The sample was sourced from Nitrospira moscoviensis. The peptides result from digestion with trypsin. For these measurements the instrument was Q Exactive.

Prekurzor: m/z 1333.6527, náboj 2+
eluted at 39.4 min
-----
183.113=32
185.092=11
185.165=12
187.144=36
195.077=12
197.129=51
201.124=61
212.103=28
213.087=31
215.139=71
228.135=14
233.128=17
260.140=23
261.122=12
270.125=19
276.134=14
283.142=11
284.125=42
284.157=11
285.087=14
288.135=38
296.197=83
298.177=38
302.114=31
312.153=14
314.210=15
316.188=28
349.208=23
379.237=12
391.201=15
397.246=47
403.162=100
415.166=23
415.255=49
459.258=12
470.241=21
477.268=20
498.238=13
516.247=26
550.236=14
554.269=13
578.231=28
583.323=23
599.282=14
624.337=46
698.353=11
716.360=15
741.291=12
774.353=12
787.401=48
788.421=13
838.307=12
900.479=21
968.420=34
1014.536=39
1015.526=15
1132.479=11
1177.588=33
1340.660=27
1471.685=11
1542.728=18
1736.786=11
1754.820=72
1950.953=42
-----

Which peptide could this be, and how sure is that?
VTITWDPVPDAMYYNLYFQTTK
Confidence: 0.99

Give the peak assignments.
| m/z | ion |
|---|---|
| 183.113 | b2-H2O |
| 185.092 | int DP-CO |
| 187.144 | int TI-CO |
| 197.129 | int PV |
| 201.124 | b2 |
| 213.087 | int DP |
| 215.139 | int TI |
| 228.135 | int NL |
| 260.140 | int TW-CO |
| 270.125 | int TW-H2O |
| 276.134 | int FQ |
| 284.125 | int PDA |
| 288.135 | int TW |
| 296.197 | b3-H2O |
| 298.177 | int TIT-H2O |
| 302.114 | int WD |
| 314.210 | b3 |
| 316.188 | int TIT |
| 349.208 | y3 |
| 391.201 | int YNL |
| 397.246 | b4-H2O |
| 403.162 | int TWD |
| 415.166 | int PDAM |
| 415.255 | b4 |
| 459.258 | y4-H2O |
| 477.268 | y4 |
| 498.238 | int WDPV |
| 516.247 | int ITWD |
| 578.231 | int PDAMY |
| 583.323 | b5-H2O |
| 624.337 | y5 |
| 698.353 | b6-H2O |
| 716.360 | b6 |
| 741.291 | int PDAMYY |
| 787.401 | y6 |
| 900.479 | y7 |
| 1014.536 | y8 |
| 1177.588 | y9 |
| 1340.660 | y10 |
| 1471.685 | y11 |
| 1542.728 | y12 |
| 1736.786 | y14-H2O |
| 1754.820 | y14 |
| 1950.953 | y16 |

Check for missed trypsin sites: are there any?
None were missed.

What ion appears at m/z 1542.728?
What appears at m/z 1542.728 is y12, namely the last 12 residues (AMYYNLYFQTTK), charge 1+.